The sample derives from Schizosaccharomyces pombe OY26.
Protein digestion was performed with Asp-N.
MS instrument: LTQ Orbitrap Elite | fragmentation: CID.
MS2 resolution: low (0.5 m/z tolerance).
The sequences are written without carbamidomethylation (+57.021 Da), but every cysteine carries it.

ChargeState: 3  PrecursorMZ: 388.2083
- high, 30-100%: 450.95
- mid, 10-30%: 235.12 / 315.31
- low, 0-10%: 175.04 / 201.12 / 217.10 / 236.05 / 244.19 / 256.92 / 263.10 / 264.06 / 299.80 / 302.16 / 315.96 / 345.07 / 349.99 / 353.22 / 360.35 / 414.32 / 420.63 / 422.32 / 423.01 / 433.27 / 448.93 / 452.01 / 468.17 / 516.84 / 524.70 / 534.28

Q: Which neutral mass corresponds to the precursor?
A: 1161.603 Da, where the mass equals 3 times (m/z − 1.00728).

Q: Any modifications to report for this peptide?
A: None to report.

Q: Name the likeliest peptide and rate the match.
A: DFGVDSKGLPK, probability 0.99

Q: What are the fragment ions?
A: 315.31 -> y6²⁺; 422.32 -> y8²⁺; 450.95 -> y9²⁺; 349.99 -> y10³⁺; 263.10 -> b2; 235.12 -> a2

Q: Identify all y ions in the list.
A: y6, y8, y9 and y10.

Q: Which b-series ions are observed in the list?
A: b2.

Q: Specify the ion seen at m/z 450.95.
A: m/z 450.95 is identified as y9²⁺, representing the last 9 residues (GVDSKGLPK), charge 2+.